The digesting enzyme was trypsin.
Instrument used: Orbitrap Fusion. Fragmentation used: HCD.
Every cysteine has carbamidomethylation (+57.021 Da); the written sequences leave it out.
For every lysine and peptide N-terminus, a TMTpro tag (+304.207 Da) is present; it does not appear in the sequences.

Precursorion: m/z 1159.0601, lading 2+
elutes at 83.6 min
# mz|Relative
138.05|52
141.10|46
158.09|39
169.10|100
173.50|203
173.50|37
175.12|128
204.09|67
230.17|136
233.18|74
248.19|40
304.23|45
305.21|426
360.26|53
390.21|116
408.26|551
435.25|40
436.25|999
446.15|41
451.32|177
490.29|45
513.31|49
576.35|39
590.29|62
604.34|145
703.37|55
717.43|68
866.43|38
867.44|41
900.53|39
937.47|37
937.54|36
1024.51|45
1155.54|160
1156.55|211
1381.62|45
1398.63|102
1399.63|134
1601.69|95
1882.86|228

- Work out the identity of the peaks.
  175.12	y1
390.21	y3
590.29	y5
703.37	y6
866.43	y7
937.47	y8
1024.51	y9
1155.54	y10
1398.63	y12
436.25	b1
604.34	b3
717.43	b4
158.09	y1-NH3
408.26	a1
576.35	a3
141.10	internal PA-CO
169.10	internal PA
446.15	internal SDQD
305.21	tag ion
867.44	y7 M+1
1156.55	y10 M+1
1399.63	y12 M+1

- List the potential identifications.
  MPAISDQDMSAYLAEQSR, very strong

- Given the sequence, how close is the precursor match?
  Theoretical m/z 1159.0598; mass error +0.2 ppm.